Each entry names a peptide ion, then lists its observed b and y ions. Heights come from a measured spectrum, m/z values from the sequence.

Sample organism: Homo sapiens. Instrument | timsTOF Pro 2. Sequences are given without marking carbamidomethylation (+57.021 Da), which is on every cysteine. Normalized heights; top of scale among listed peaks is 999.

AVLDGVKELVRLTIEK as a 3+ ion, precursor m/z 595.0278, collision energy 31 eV
(284.197 419) b3
(389.239 357) y3
(486.316 328) y8^2
(614.885 514) y10^2
(692.930 412) y12^2
(697.922 335) b13^2
(750.443 449) y13^2
(806.985 999) y14^2
(812.451 299) b8
(818.985 449) b15^2
(856.519 255) y15^2
(858.541 84) y7
(925.535 190) b9

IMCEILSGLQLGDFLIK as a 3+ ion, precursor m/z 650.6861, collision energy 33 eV
(373.281 544) y3
(403.245 491) y7^2
(520.349 550) y4
(635.376 999) y5
(647.289 786) b5
(692.398 615) y6
(760.373 207) b6
(805.482 579) y7
(904.427 254) b8
(933.540 230) y8

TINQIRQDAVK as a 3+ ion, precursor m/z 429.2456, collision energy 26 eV
(317.218 343) y3
(432.245 349) y4
(457.241 463) b4
(479.277 525) y8^2
(536.299 999) y9^2
(560.304 338) y5
(570.325 432) b5
(592.841 666) y10^2
(716.405 349) y6
(829.489 473) y7
(957.548 239) y8
(969.511 489) b8
(1040.548 401) b9
(1071.591 114) y9

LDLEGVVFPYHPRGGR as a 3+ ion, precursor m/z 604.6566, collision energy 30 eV
(471.245 848) b4
(635.827 954) b11^2
(679.375 780) y6
(735.884 878) y13^2
(790.915 999) b14^2
(792.426 454) y14^2
(849.939 750) y15^2
(1133.588 560) b10

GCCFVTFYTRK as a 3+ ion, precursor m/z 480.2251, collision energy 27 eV
(218.059 233) b2
(284.166 206) y4^2
(303.214 390) y2
(357.700 356) y5^2
(378.090 379) b3
(404.262 145) y3
(408.224 175) y6^2
(457.758 244) y7^2
(525.158 167) b4
(531.293 327) y8^2
(567.325 949) y4
(611.308 77) y9^2
(624.227 137) b5
(714.393 417) y5
(725.275 75) b6
(815.441 999) y6
(872.343 127) b7
(914.509 290) y7
(1061.578 156) y8